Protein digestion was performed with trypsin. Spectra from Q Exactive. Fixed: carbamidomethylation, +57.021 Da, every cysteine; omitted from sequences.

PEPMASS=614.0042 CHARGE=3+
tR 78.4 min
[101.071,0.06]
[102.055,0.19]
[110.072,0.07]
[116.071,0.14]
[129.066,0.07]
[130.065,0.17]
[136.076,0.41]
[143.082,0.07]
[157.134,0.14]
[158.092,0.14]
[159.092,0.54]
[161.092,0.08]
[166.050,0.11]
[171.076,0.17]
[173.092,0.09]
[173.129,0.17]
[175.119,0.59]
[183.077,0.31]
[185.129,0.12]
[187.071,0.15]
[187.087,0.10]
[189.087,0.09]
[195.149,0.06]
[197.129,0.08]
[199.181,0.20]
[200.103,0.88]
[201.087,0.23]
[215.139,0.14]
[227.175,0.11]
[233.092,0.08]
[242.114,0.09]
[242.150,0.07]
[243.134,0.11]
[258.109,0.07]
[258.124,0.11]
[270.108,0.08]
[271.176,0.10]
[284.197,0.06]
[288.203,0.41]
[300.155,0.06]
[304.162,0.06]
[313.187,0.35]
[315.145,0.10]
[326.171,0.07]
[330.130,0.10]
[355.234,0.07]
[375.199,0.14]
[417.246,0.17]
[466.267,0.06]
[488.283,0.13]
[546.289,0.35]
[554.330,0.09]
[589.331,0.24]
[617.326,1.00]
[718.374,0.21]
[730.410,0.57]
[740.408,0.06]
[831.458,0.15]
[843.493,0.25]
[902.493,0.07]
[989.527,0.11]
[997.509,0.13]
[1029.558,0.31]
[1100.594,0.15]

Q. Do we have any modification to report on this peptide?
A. Nope.

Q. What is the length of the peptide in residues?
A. It has 17 residues.

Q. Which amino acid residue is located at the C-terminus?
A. Arginine [R].

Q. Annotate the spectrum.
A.
y1 175.119
y2 288.203
y3 417.246
y4 546.289
y5 617.326
y6 730.410
y7 843.493
y9 1029.558
y10 1100.594
b2 200.103
b3 313.187
b6 554.330
b7 740.408
b10 997.509
y1-NH3 158.092
y2-NH3 271.176
b2-NH3 183.077
b5-NH3 466.267
internal GA 129.066
internal LA-CO 157.134
internal AE-CO 173.092
internal LA 185.129
internal GE 187.071
internal LL-CO 199.181
internal AE 201.087
internal EL-CO 215.139
internal LL 227.175
internal QL 242.150
internal EL 243.134
internal AGE 258.109
internal AW 258.124
internal LLG 284.197
internal GEL 300.155
internal GAW 315.145
internal AEE 330.130
internal QLL 355.234
immonium Q 101.071
immonium E 102.055
immonium W 159.092

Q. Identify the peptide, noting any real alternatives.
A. AQLLGAWAGELLAEELR, probability 99%

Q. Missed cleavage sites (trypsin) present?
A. No, none.

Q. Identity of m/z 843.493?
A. The peak at m/z 843.493 is assigned to y7, which represents the last 7 residues (LLAEELR), charge 1+.

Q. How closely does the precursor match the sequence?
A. Theoretical m/z 614.0036; mass error +0.9 ppm.